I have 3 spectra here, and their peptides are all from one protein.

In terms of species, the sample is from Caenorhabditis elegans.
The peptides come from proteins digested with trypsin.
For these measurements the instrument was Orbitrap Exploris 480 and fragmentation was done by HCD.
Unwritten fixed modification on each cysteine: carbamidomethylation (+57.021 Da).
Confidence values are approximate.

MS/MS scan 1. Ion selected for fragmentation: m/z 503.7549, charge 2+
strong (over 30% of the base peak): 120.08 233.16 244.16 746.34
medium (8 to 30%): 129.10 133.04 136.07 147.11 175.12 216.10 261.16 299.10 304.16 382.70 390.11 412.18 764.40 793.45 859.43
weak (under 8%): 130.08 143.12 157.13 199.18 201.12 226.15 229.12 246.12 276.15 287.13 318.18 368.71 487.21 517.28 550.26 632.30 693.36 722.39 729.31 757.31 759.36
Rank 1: FINDCIPK, 0.99
Ions assigned: 120.08 = immonium F | 129.10 = y1-H2O | 130.08 = y1-NH3 | 133.04 = immonium C(cam) | 147.11 = y1 | 226.15 = y2-H2O | 233.16 = a2 | 244.16 = y2 | 261.16 = b2 | 390.11 = internal NDC | 517.28 = y4 | 632.30 = y5 | 729.31 = y6-NH3 | 746.34 = y6 | 859.43 = y7

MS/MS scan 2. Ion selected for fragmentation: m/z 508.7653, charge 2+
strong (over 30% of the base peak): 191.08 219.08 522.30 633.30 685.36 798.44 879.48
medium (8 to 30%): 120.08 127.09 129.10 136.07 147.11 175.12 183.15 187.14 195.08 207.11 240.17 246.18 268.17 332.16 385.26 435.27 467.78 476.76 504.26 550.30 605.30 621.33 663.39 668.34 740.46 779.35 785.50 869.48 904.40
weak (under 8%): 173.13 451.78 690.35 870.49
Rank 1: M[Oxidation]AIYSFLR, 0.99
Ions assigned: 120.08 = immonium F | 136.07 = immonium Y | 175.12 = y1 | 191.08 = a2 | 219.08 = b2 | 268.17 = b3-CH4SO | 332.16 = b3 | 435.27 = y3 | 476.76 = parent-CH4SO 2+ | 522.30 = y4 | 668.34 = y5-NH3 | 685.36 = y5 | 798.44 = y6 | 869.48 = y7

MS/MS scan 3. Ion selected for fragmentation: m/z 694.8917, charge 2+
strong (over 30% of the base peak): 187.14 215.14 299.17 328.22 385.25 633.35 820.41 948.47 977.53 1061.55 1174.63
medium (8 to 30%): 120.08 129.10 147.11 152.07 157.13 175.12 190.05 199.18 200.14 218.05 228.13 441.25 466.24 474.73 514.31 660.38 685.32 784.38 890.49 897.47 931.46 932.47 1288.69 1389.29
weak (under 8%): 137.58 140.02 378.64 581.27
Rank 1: TLLIQCFQPLR, 0.99
Ions assigned: 120.08 = immonium F | 175.12 = y1 | 187.14 = a2 | 215.14 = b2 | 328.22 = b3 | 385.25 = y3 | 660.38 = y5 | 820.41 = y6 | 948.47 = y7 | 1061.55 = y8 | 1174.63 = y9

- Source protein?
  Mediator of RNA polymerase II transcription subunit 23 (sur-2, Q10669).